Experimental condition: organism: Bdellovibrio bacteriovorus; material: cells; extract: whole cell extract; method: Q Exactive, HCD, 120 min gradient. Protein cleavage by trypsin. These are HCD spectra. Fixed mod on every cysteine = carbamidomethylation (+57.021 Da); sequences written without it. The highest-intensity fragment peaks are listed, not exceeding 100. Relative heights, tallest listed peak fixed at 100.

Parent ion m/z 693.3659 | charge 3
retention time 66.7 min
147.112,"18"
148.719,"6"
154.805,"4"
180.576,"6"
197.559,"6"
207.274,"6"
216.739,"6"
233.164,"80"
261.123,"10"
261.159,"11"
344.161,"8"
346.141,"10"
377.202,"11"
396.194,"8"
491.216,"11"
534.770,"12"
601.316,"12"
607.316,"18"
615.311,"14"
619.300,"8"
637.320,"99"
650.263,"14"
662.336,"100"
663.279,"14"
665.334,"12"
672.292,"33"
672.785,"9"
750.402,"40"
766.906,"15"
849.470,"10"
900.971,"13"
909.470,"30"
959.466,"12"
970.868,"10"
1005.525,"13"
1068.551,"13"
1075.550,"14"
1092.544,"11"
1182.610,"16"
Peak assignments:
637.320 y5
233.164 a2
750.402 y6
909.470 y16++
147.112 y1
615.311 b11++
1005.525 b9
261.159 b2
377.202 y3
491.216 internal PYTE
261.123 internal PY
849.470 y7
Leading candidate: FLSAQHHALSHVIPYTEK
P(correct): 0.90
Other contenders: n/a
Mods: none; Elemental formula: C96H144N26O26; Calculated monoisotopic mass: 2077.0745 Da; Intensity explained: 47%; Cleavages seen: 7 of 17; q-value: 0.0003; Organism: Bdellovibrio bacteriovorus; Precursor neutral mass: 2077.076 Da; Order taken from the database: F1-L2, S3-L9, S10-H11, P14-Y15, T16-E17